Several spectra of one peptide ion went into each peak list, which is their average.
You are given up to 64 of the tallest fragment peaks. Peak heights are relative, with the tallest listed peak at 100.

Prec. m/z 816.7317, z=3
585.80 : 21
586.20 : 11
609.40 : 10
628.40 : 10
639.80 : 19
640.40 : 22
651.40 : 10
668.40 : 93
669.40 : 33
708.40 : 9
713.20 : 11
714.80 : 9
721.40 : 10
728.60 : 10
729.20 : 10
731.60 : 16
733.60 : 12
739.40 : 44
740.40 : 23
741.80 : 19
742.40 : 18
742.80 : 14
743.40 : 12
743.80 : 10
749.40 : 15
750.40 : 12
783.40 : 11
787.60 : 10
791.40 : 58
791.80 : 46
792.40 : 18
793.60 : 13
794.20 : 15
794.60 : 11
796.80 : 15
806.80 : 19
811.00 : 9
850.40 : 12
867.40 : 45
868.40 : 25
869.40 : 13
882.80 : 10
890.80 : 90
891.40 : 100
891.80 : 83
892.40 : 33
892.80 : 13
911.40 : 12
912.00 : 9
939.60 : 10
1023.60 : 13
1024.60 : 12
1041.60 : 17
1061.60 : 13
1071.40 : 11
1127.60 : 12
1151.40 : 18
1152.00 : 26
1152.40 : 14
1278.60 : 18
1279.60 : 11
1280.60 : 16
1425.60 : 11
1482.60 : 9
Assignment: AGTVWINC(+57.02)YNVFGVQAPFGGYK 0.90
Mods: carbamidomethylation on C8; Chemical formula: C115H162N28O30S; Monoisotopic mass: 2447.1732 Da; Cleavages seen: 10 of 21
Annotation: 668.40: y_6 | 739.40: y_7 | 867.40: y_8 | 1023.60: y_10 | 585.80: y_11^2 | 911.40: y_16^2 | 628.40: b_6 | 742.40: b_7 | 1278.60: b_11 | 639.80: b_11^2 | 1425.60: b_12 | 1482.60: b_13 | 741.80: b_13^2 | 791.40: b_14^2 | 891.40: b_16^2 | 939.60: b_17^2 | 1041.60: b_19^2 | 721.40: y_7-18 | 850.40: y_8-17 | 811.00: precursor-18^3 | 669.40: y_6 iso1 | 740.40: y_7 iso1 | 868.40: y_8 iso1 | 1279.60: b_11 iso1

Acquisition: Sample source (organism): Danio rerio. The method of fragmentation was CID. The fragment scans are low resolution (about ±0.5 m/z).